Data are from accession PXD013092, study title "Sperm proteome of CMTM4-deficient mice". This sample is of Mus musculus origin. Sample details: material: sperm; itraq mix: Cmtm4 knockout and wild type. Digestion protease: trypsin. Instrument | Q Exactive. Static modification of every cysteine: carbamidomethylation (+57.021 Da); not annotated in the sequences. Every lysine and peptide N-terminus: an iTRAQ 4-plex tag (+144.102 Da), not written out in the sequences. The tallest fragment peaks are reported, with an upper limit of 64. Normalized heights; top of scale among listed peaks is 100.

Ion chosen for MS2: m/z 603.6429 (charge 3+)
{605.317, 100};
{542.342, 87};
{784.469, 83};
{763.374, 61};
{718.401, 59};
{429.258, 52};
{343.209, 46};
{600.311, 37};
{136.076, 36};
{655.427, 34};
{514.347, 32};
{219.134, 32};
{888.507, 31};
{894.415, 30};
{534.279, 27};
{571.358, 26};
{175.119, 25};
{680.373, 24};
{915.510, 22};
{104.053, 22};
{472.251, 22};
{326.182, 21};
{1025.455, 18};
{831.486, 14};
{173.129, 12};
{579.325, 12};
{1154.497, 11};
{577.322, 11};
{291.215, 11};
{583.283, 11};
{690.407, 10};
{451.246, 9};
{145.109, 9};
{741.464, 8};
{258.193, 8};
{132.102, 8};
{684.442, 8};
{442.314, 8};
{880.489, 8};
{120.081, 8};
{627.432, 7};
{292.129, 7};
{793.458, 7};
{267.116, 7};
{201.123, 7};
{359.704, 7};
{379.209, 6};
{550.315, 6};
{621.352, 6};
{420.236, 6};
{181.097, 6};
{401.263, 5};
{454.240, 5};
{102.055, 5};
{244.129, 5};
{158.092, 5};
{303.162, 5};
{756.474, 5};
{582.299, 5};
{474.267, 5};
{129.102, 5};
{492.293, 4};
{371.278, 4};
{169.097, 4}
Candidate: LGNLLEMMYQEPAR [99%]
PTMs: only the fixed ones
Elemental formula: C76[13C]3H129N20[15N]O23S2
Explained intensity: 58%
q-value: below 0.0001
Organism: Mus musculus
Order not fixed by the main ion series: G2-N3, P12-A13
What each peak is: 102.055 (immonium E), 104.053 (immonium M), 136.076 (immonium Y), 145.109 (tag ion), 158.092 (y1-NH3), 169.097 (int. PA), 175.119 (y1), 258.193 (b1), 292.129 (int. YQ), 326.182 (y3-NH3), 343.209 (y3), 401.263 (a3), 429.258 (b3), 454.240 (y4-H2O), 472.251 (y4), 514.347 (a4), 542.342 (b4), 582.299 (y5-H2O), 583.283 (y5-NH3), 600.311 (y5), 627.432 (a5), 655.427 (b5), 756.474 (a6), 763.374 (y6), 784.469 (b6), 894.415 (y7), 915.510 (b7), 1025.455 (y8), 1154.497 (y9)